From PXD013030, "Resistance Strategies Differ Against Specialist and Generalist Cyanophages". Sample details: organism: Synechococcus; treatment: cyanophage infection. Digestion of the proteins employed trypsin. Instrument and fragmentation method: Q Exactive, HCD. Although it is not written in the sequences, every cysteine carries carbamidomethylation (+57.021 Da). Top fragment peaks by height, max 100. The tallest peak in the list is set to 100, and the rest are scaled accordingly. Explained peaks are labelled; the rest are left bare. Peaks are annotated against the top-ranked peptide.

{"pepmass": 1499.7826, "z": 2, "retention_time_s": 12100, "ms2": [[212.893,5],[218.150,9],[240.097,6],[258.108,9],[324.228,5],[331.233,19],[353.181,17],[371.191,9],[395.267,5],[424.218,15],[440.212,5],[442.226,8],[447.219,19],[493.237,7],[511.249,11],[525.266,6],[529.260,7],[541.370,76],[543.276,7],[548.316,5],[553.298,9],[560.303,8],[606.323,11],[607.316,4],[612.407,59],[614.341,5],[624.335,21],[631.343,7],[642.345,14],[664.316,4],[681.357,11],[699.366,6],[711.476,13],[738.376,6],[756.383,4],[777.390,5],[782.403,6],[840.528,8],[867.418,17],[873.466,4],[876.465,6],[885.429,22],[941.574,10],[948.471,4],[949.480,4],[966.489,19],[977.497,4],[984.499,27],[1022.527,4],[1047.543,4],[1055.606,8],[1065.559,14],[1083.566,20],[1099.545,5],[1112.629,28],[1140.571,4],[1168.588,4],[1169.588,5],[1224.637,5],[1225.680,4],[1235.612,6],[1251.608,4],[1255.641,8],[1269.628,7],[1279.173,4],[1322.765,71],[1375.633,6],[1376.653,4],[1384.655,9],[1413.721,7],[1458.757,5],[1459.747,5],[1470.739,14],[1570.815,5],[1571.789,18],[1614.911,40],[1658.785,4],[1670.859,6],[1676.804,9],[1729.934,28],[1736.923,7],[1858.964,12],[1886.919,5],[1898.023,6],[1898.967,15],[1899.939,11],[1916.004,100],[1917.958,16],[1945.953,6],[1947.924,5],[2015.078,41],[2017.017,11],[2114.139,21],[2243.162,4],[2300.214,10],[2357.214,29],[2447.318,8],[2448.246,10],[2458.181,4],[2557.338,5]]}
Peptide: none found